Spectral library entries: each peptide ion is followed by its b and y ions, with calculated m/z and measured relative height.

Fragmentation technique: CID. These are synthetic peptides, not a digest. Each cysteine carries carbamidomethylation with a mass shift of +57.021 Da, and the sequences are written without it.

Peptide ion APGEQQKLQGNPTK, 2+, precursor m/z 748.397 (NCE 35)
[226.12, 0.005] [b3] [248.16, 0.019] [y2] [345.21, 0.294] [y3] [355.16, 0.052] [b4]
[370.19, 0.010] [b7(2+)] [379.21, 0.002] [y7(2+)] [443.26, 0.016] [y8(2+)] [459.26, 0.051] [y4]
[483.22, 0.052] [b5] [490.76, 0.003] [b9(2+)] [507.29, 0.010] [y9(2+)] [516.28, 0.262] [y5]
[519.27, 0.004] [b10(2+)] [571.32, 0.038] [y10(2+)] [576.29, 0.032] [b11(2+)] [611.28, 0.075] [b6]
[624.82, 0.036] [b12(2+)] [635.84, 0.144] [y11(2+)] [644.34, 0.189] [y6] [664.35, 0.500] [y12(2+)]
[675.34, 0.093] [b13(2+)] [712.88, 0.737] [y13(2+)] [739.37, 1.000] [b7] [757.42, 0.208] [y7]
[852.46, 0.119] [b8] [885.52, 0.223] [y8] [980.52, 0.213] [b9] [1013.57, 0.126] [y9]
[1037.54, 0.070] [b10] [1141.63, 0.112] [y10] [1151.58, 0.347] [b11] [1248.63, 0.004] [b12]
[1270.68, 0.028] [y11] [1327.70, 0.089] [y12] [1349.68, 0.014] [b13] [1424.75, 0.002] [y13]

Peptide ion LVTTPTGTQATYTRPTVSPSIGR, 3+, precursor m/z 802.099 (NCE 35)
[314.21, 0.010] [b3] [358.21, 0.001] [y7(2+)] [415.26, 0.016] [b4] [432.26, 0.001] [y4]
[457.26, 0.002] [y9(2+)] [512.31, 0.002] [b5] [529.31, 0.001] [y5] [535.31, 0.007] [y10(2+)]
[585.83, 0.012] [y11(2+)] [613.36, 0.010] [b6] [616.34, 0.003] [y6] [667.36, 0.026] [y12(2+)]
[670.38, 0.003] [b7] [715.41, 0.001] [y7] [753.41, 0.022] [y14(2+)] [771.42, 0.002] [b8]
[794.92, 0.001] [b15(2+)] [817.44, 0.014] [y15(2+)] [845.44, 0.001] [b16(2+)] [867.96, 0.022] [y16(2+)]
[894.98, 0.001] [b17(2+)] [896.47, 0.049] [y17(2+)] [899.48, 0.003] [b9] [913.51, 0.015] [y9]
[938.49, 0.002] [b18(2+)] [946.99, 0.036] [y18(2+)] [970.52, 0.003] [b10] [987.02, 0.015] [b19(2+)]
[995.52, 1.000] [y19(2+)] [1030.54, 0.001] [b20(2+)] [1046.05, 0.127] [y20(2+)] [1071.57, 0.004] [b11]
[1096.57, 0.541] [y21(2+)] [1234.63, 0.002] [b12] [1333.72, 0.002] [y12] [1491.78, 0.001] [b14]

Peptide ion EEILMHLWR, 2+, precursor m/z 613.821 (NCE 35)
[175.12, 0.047] [y1] [259.09, 0.214] [b2] [306.17, 0.049] [y4(2+)] [361.20, 0.469] [y2]
[371.69, 0.066] [y5(2+)] [372.18, 0.251] [b3] [377.18, 0.003] [b6(2+)] [428.24, 0.173] [y6(2+)]
[474.28, 0.482] [y3] [484.78, 0.865] [y7(2+)] [485.26, 0.865] [b4] [526.77, 0.013] [b8(2+)]
[549.30, 0.149] [y8(2+)] [611.34, 0.001] [y4] [616.30, 0.001] [b5] [742.38, 1.000] [y5]
[753.36, 0.189] [b6] [855.47, 0.731] [y6] [866.44, 0.250] [b7] [968.55, 0.218] [y7]
[1052.52, 0.132] [b8] [1097.59, 0.004] [y8]

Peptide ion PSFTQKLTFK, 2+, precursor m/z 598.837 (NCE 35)
[185.09, 0.121] [b2] [294.18, 0.313] [y2] [332.16, 0.090] [b3] [345.18, 0.016] [b6(2+)]
[395.23, 0.511] [y3] [401.73, 0.007] [b7(2+)] [433.21, 0.216] [b4] [433.26, 0.216] [y7(2+)]
[452.25, 0.055] [b8(2+)] [506.79, 0.793] [y8(2+)] [508.31, 0.508] [y4] [525.78, 0.234] [b9(2+)]
[550.31, 0.895] [y9(2+)] [561.27, 0.276] [b5] [636.41, 0.403] [y5] [689.36, 0.248] [b6]
[764.47, 0.468] [y6] [802.45, 0.394] [b7] [865.51, 1.000] [y7] [903.49, 0.441] [b8]
[1012.58, 0.698] [y8] [1050.56, 0.529] [b9] [1099.61, 0.335] [y9]